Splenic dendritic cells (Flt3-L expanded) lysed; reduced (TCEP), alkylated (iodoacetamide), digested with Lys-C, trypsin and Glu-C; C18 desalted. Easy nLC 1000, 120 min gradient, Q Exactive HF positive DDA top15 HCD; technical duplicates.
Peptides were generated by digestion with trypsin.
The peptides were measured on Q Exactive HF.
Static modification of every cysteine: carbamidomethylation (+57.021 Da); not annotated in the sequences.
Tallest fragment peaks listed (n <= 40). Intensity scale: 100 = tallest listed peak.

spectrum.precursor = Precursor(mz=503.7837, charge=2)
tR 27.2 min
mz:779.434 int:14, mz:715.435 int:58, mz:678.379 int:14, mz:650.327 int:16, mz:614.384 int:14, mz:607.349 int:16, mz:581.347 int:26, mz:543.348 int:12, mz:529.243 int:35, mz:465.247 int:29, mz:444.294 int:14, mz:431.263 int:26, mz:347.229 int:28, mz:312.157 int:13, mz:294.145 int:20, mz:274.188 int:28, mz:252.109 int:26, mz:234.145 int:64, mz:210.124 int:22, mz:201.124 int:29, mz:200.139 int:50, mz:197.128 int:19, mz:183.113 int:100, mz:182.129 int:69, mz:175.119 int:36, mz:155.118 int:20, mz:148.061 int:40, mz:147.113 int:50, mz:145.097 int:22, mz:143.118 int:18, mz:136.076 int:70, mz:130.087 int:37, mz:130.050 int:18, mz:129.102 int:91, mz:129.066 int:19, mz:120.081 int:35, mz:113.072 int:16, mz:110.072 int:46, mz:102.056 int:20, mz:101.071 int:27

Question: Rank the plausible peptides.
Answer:
- QVTAM[+15.9949]LLSK [firm, 99%]

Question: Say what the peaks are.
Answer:
101.071 a(1)
129.102 y(1)-H2O
130.087 y(1)-NH3
147.113 y(1)
200.139 a(2)
210.124 b(2)-H2O
234.145 y(2)
312.157 b(3)-NH3
347.229 y(3)
529.243 b(5)-H2O
543.348 y(5)-CH4SO
607.349 y(5)
614.384 y(6)-CH4SO
678.379 y(6)
715.435 y(7)-CH4SO
779.434 y(7)

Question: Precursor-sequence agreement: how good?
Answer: Expected m/z 503.7837; deviation 0.0 ppm.